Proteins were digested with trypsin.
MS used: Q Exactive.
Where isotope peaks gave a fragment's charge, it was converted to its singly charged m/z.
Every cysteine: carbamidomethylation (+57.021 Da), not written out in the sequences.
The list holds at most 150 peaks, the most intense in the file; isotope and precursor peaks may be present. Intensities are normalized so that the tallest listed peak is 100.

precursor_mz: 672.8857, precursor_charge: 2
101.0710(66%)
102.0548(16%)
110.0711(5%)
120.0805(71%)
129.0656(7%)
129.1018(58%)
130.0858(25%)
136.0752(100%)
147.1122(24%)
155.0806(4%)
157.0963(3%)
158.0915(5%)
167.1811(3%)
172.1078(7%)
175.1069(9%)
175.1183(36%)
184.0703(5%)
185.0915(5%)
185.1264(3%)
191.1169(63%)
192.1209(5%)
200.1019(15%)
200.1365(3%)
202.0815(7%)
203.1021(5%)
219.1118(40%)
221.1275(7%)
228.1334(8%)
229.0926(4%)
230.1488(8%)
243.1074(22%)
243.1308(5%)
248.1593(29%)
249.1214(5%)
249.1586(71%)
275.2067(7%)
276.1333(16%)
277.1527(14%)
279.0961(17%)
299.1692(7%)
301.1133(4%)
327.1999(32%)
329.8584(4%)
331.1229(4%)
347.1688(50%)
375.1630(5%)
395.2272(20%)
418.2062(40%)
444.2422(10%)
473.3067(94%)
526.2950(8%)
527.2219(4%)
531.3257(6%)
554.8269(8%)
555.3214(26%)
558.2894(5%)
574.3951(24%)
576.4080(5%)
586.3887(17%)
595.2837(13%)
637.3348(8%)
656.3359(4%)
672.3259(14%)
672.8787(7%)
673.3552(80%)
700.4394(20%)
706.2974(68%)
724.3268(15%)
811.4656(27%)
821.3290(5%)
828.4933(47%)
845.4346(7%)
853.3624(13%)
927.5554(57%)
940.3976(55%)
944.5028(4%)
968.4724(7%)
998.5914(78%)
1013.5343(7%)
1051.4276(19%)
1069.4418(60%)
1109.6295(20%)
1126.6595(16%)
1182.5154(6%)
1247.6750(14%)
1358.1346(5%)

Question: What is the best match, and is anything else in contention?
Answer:
* AFQAVQNLPTKK [99%]

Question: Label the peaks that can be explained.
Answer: 101.07 -> Q immonium | 120.08 -> F immonium | 129.10 -> y1-H2O+ | 130.09 -> y1-NH3+ | 147.11 -> y1+ | 172.11 -> int(QA-CO) | 191.12 -> a2+ | 192.12 -> a2+ isotope | 200.10 -> int(QA) | 200.14 -> int(VQ-CO) | 219.11 -> b2+ | 228.13 -> int(VQ) | 230.15 -> int(TK) | 243.11 -> int(QN) | 275.21 -> y2+ | 276.13 -> int(FQ) | 299.17 -> int(QAV) | 327.20 -> int(PTK) | 347.17 -> b3+ | 418.21 -> b4+ | 473.31 -> y4+ | 554.83 -> y10-H2O++ | 555.32 -> y10-NH3++ | 586.39 -> y5+ | 672.88 -> prec++ | 700.44 -> y6+ | 811.47 -> y7-NH3+ | 828.49 -> y7+ | 927.56 -> y8+ | 998.59 -> y9+ | 1109.63 -> y10-NH3+ | 1126.66 -> y10+

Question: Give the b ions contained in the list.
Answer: b2, b3 and b4.

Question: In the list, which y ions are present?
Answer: y1, y2, y4, y5, y6, y7, y8, y9 and y10.

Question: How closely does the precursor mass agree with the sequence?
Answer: Calculated m/z 672.8853 implies an error of +0.5 ppm.